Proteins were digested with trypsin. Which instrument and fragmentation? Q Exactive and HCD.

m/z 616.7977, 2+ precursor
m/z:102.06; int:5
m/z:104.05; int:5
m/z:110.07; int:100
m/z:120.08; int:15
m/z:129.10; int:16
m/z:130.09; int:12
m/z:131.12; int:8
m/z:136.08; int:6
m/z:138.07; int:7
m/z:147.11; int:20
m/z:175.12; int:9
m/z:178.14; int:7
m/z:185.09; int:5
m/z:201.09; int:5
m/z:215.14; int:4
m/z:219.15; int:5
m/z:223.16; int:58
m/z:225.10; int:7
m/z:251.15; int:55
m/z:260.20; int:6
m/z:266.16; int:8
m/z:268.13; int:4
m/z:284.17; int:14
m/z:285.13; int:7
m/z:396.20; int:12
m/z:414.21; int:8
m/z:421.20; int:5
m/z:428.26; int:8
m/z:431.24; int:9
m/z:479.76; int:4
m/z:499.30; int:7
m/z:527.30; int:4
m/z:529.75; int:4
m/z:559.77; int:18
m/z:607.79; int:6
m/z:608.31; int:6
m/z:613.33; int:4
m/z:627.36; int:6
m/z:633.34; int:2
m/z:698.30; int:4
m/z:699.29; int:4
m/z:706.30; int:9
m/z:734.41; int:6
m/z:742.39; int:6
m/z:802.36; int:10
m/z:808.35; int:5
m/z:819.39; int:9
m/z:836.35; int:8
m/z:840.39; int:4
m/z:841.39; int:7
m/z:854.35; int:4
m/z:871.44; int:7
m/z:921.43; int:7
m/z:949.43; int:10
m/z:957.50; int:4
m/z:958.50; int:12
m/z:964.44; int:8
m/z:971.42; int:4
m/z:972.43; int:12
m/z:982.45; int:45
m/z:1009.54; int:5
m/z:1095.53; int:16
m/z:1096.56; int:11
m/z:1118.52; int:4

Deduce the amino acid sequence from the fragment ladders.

With a charge of 2+, the precursor at m/z 616.7977 amounts to 1231.581 Da as a neutral molecule.

y ions read from the C-terminal end; the starting point is water plus a proton (19.018):
y1 147.11: +128.09 = K
y2 284.17: +137.06 = H
y3 431.24: +147.07 = F
y5 706.30: +275.06 = a gap that may be C(+57.02) + D (this step gives no order)
y6 819.39: +113.09 = L/I
y7 982.45: +163.06 = Y
y8 1095.53: +113.08 = L/I
End of the y ladder to MH+: 137.06 = H

Reading from the N-terminal end, the b series starts at a proton (1.007):
b2 251.15: +250.14 = a gap that may be H + L/I (this step gives no order)
b3 414.21: +163.06 = Y
b4 527.30: +113.09 = L/I
b6 802.36: +275.06 = a gap that may be C(+57.02) + D (this step gives no order)
b7 949.43: +147.07 = F
Step from the last b ion to MH+ less water: 265.15 = a gap that may be H + K (this step gives no order)

What the steps support is HLYL{275.06}FHK; they leave the rest open. L is written for L/I.

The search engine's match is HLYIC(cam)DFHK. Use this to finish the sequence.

275.06 Da is C(cam)D, whose residues add up to 275.058.
Peptide mass: 1231.581 Da (calculated).

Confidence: 0.99
Ions assigned: 110.07 immonium H, 120.08 immonium F, 129.10 y1-H2O, 130.09 y1-NH3, 136.08 immonium Y, 147.11 y1, 223.16 a2, 251.15 b2, 266.16 y2-H2O, 284.17 y2, 285.13 internal FH, 396.20 b3-H2O, 414.21 b3, 431.24 y3, 499.30 a4, 527.30 b4, 607.79 prec-H2O++, 706.30 y5, 802.36 b6, 819.39 y6, 921.43 a7, 949.43 b7, 964.44 y7-H2O, 982.45 y7, 1095.53 y8